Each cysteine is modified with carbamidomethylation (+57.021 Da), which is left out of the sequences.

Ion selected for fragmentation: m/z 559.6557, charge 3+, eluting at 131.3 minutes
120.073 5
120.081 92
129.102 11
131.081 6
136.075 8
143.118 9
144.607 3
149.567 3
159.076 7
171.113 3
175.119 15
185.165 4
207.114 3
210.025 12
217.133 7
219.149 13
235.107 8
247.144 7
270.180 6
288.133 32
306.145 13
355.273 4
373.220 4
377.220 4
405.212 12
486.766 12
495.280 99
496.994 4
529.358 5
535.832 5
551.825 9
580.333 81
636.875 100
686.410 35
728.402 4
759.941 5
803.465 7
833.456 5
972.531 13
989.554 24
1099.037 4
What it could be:
1. ASFVLGIPFSEVRVR (confidence 99%)
Chemical formula: C78H125N21O20 | Calculated monoisotopic mass: 1675.9410 Da | Explained intensity: 89% | Cleavages seen: 10 of 14 | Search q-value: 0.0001
Annotation: imm. F = 120.081, a2 = 131.081, internal LG-CO = 143.118, b2 = 159.076, internal LG = 171.113, y1 = 175.119, internal SF-CO = 207.114, internal FV-CO = 219.149, internal SF = 235.107, internal FV = 247.144, internal VLG = 270.180, b3-H2O = 288.133, b3 = 306.145, y6^2+ = 373.220, a4 = 377.220, b4 = 405.212, y8-NH3^2+ = 486.766, y8^2+ = 495.280, y4 = 529.358, y9^2+ = 551.825, y10^2+ = 580.333, y11^2+ = 636.875, y12^2+ = 686.410, y6-NH3 = 728.402, y13^2+ = 759.941, y14^2+ = 803.465, y8-NH3 = 972.531, y8 = 989.554

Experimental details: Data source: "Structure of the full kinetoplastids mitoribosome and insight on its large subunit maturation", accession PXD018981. The study's record names Leishmania tarentolae and Trypanosoma cruzi cruzi. The proteins were cleaved with trypsin. The measurements were made on Q Exactive.